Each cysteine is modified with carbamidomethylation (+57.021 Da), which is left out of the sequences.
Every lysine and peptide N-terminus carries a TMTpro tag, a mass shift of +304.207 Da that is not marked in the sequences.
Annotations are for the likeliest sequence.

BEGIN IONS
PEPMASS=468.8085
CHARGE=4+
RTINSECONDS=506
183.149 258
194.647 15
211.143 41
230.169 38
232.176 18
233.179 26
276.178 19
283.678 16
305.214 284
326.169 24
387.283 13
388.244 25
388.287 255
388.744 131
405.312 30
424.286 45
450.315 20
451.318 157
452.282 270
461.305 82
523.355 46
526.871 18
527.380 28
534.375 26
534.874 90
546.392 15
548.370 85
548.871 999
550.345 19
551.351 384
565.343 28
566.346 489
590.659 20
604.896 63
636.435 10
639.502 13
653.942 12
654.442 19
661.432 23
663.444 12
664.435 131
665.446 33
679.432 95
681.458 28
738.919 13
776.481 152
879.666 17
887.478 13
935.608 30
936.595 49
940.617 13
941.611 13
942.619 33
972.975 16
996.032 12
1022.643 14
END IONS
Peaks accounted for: 451.318 is y1 +K; 566.346 is y2 +D; 283.678 is y2(2+); 679.432 is y3 +I; 776.481 is y4 +P; 388.744 is y4(2+); 604.896 is y5(2+) +K; 661.432 is y6(2+) +I; 452.282 is b1 +F; 551.351 is b2 +V; 664.435 is b3 +I; 548.871 is b4(2+) +K; 653.942 is b6(2+) +PI; 424.286 is a1; 523.355 is a2; 636.435 is a3; 183.149 is internal-PI-CO; 211.143 is internal-PI; 326.169 is internal-PID; 546.392 is internal-IK; 305.214 is cleaved tag
Peptide candidates:
* FVIKPIDK [99%]
Modified residues: only the fixed ones | Calculated monoisotopic mass: 1871.2066 Da | Intensity explained: 76% | Cleavages seen: 7 of 7

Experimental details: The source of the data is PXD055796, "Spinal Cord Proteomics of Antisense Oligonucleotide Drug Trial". The sample originates from Homo sapiens. Conditions of this sample: run type: fraction series; material: spinal cord tissue; extract: high-pH reversed-phase peptide fraction; fraction: 49. Proteins were proteolysed with trypsin. Data were collected with HCD fragmentation on Orbitrap Astral.